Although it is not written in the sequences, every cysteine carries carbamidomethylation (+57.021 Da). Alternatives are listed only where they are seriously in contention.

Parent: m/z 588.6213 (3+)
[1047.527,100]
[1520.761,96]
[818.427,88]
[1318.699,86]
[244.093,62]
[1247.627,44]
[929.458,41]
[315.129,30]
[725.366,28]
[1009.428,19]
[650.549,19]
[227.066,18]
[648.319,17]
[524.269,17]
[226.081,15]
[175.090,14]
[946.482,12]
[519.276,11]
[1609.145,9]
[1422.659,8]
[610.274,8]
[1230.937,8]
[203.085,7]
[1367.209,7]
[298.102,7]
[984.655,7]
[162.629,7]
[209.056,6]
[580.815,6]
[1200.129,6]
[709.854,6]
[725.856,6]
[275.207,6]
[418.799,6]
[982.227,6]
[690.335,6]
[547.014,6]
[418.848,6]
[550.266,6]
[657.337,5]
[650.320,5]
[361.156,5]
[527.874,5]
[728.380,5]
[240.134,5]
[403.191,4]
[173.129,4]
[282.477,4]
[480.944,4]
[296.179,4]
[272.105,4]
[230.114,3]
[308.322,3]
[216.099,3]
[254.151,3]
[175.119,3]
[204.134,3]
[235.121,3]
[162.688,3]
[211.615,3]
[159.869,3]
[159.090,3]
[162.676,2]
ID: DQAMASLTQGIEDEKK (prob. 99%)
PTMs: none; Molecular formula: C72H122N20O29S; Backbone bonds with an ion: 10 of 15; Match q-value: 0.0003; Source protein: ATP synthase subunit b (LOC113107600, A0A6P6PX42); Residues: 136-151; Measured neutral mass: 1762.842 Da; Residues whose order the peaks leave open: D1-Q2, A5-S6, G10-I11, D13-E14
Peaks accounted for: 175.090 = int. AM-28 | 203.085 = int. AM | 216.099 = a2 | 226.081 = b2-18 | 227.066 = b2-17 | 230.114 = int. TQ | 244.093 = b2 | 275.207 = y2 | 298.102 = b3-17 | 315.129 = b3 | 361.156 = int. AMAS | 519.276 = y4 | 524.269 = y9^2+ | 580.815 = y10^2+ | 648.319 = y5 | 725.366 = y13^2+ | 818.427 = y7 | 929.458 = y8-17 | 946.482 = y8 | 1047.527 = y9 | 1318.699 = y12 | 1520.761 = y14

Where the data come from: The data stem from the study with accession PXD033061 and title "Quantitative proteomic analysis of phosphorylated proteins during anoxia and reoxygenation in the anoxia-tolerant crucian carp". Sample from Carassius carassius. Sample conditions: material: brain; extract: phosphopeptides (TiO2 enrichment). Proteolytic enzyme: trypsin. Spectra from Q Exactive.